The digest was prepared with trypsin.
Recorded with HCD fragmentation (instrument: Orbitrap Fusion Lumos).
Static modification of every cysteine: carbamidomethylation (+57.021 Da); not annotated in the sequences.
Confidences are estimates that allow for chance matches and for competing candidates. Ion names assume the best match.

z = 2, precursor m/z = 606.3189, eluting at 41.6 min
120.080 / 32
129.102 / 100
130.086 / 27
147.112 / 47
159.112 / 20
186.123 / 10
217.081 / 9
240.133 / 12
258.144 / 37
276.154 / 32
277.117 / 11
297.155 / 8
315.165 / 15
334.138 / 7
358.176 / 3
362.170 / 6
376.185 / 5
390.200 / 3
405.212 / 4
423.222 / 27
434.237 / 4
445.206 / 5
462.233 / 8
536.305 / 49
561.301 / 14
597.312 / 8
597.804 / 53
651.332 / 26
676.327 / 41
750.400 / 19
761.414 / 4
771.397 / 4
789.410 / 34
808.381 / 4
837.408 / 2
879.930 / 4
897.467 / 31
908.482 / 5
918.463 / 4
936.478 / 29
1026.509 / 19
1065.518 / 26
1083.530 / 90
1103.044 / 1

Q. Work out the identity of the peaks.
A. [(147.112, "y1"), (276.154, "y2"), (423.222, "y3"), (536.305, "y4"), (651.332, "y5"), (750.400, "y6"), (897.467, "y7"), (1026.509, "y8"), (1083.530, "y9"), (186.123, "b2"), (315.165, "b3"), (462.233, "b4"), (561.301, "b5"), (676.327, "b6"), (789.410, "b7"), (936.478, "b8"), (1065.518, "b9"), (129.102, "y1-H2O"), (130.086, "y1-NH3"), (258.144, "y2-H2O"), (405.212, "y3-H2O"), (297.155, "b3-H2O"), (445.206, "b4-NH3"), (771.397, "b7-H2O"), (918.463, "b8-H2O"), (434.237, "a4"), (761.414, "a7"), (908.482, "a8"), (597.312, "prec-H2O^2"), (597.804, "prec-NH3^2"), (277.117, "int. EF"), (334.138, "int. GEF"), (358.176, "int. EFV-H2O"), (362.170, "int. FVD"), (376.185, "int. EFV"), (390.200, "int. LFE"), (120.080, "imm. F")]

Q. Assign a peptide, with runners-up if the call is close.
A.
  KGEFVDLFEK (0.99)

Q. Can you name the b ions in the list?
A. b2, b3, b4, b5, b6, b7, b8 and b9.

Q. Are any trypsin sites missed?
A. Missed sites: 1, after K1.

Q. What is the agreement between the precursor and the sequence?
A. Using the theoretical m/z of 606.3190, one obtains an error of -0.1 ppm.